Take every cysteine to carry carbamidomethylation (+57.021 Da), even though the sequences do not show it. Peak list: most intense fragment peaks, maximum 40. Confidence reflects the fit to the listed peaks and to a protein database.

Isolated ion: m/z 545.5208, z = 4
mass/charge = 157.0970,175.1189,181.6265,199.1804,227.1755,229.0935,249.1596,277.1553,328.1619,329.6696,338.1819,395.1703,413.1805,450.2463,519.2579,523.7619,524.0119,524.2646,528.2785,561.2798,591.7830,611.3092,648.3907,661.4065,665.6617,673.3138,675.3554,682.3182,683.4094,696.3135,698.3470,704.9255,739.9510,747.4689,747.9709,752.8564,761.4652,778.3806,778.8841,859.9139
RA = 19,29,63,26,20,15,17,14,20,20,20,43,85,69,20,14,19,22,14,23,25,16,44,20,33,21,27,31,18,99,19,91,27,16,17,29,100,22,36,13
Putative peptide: SPYLYPLYGLGELPQGFAR plus a calcium ion in place of two protons (+37.947 Da), site not determined
Confidence: possible
Observed mass: 2178.054 Da
Fragment assignments: 157.0970 is a2, 175.1189 is y1, 329.6696 is y6-17(2+), 338.1819 is y6(2+), 450.2463 is y4, 523.7619 is y18(4+), 524.0119 is y18(4+) M+1, 524.2646 is y18(4+) M+2, 561.2798 is y5-17, 591.7830 is y11(2+), 673.3138 is y12(2+), 675.3554 is y6, 778.3806 is y14(2+), 778.8841 is y14(2+) M+1, 859.9139 is y15(2+)

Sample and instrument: The biological source of the sample is Cricetulus griseus. Experimental condition: strain: CHO-K1GS (non-antibody producing); material: cell pellet; medium: CD FortiCHO with 4 mM L-glutamine; treatment: cycloheximide before harvest; dose: 100 µg/ml for 5 min; time: 96 h (exponential phase). Proteolysis: trypsin. Acquisition details: instrument Orbitrap Eclipse, fragmentation HCD.